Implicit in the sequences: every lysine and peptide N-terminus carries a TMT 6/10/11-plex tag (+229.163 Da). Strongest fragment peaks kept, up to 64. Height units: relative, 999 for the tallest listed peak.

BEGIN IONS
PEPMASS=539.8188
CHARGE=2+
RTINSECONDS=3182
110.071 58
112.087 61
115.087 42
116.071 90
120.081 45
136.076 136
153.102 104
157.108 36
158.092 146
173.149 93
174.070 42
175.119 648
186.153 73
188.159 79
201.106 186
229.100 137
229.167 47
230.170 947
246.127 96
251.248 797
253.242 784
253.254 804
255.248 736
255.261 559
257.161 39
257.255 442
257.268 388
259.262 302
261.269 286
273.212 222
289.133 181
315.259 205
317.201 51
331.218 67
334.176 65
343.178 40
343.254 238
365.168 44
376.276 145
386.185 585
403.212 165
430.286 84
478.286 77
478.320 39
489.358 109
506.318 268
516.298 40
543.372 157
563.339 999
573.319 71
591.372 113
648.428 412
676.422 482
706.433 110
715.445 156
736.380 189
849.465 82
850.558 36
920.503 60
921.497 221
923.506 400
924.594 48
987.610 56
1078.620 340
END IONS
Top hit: LYGLPMR [98%]
Modifications: only the fixed ones
Calculated mass: 1077.6208 Da
Precursor mass error: +2.1 ppm
Backbone bonds with an ion: 5 of 6
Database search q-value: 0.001
Residues the ladder does not order: P5-M6
Assigned peaks:
R-NH3 immonium: 112.087
Y immonium: 136.076
y1-H2O: 157.108
y1-NH3: 158.092
y1: 175.119
intact tag: 230.170
y2-NH3: 289.133
a1: 315.259
internal YGL: 334.176
b1: 343.254
y3-NH3: 386.185
y3: 403.212
a2: 478.320
b2: 506.318
y4: 516.298
b3: 563.339
y5: 573.319
a4: 648.428
b4: 676.422
y6: 736.380
precursor: 1078.620

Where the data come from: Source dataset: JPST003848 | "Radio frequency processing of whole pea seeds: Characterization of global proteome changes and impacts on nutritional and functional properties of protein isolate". The specimen is from Lathyrus oleraceus subsp. oleraceus. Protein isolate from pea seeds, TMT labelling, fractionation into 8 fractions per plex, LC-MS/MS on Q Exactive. Experimental condition: material: seed protein isolate. enzyme=trypsin. Data were collected on Q Exactive.